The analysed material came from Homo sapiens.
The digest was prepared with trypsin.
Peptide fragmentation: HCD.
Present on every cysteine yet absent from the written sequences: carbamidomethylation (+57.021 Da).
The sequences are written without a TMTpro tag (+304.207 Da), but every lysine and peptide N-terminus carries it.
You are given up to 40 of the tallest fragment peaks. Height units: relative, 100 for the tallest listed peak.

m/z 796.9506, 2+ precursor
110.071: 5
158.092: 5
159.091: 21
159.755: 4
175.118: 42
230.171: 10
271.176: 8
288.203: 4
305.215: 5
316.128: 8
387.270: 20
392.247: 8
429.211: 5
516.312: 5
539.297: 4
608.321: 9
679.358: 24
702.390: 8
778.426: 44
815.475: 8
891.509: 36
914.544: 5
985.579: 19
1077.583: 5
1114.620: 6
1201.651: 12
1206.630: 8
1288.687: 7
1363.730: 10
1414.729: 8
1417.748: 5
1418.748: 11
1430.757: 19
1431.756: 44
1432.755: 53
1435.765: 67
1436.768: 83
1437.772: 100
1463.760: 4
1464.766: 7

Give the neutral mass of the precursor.
The m/z less the proton mass (1.00728), all multiplied by 2, is 1591.887 Da.

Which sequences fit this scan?
SSEAVIWEVLR
Chance of being right: 99%

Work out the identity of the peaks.
- y1-NH3+, 158.092
- imm(W), 159.091
- y1+, 175.118
- y2-NH3+, 271.176
- y2+, 288.203
- cleaved tag, 305.215
- y3+, 387.270
- b1+, 392.247
- int IWE, 429.211
- y4+, 516.312
- b3+, 608.321
- b4+, 679.358
- y5+, 702.390
- b5+, 778.426
- y6+, 815.475
- b6+, 891.509
- y7+, 914.544
- y8+, 985.579
- b7+, 1077.583
- y9+, 1114.620
- y10+, 1201.651
- b8+, 1206.630

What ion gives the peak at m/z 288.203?
The ion at m/z 288.203 is y2+, corresponding to the last 2 residues (LR), charge 1+.

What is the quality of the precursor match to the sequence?
The m/z should be 796.9520 in theory, so the error is -1.8 ppm.

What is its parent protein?
Melanoma-associated antigen D2 (MAGED2, Q9UNF1), residues 386 to 396.

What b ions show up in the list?
b1, b3, b4, b5, b6, b7 and b8.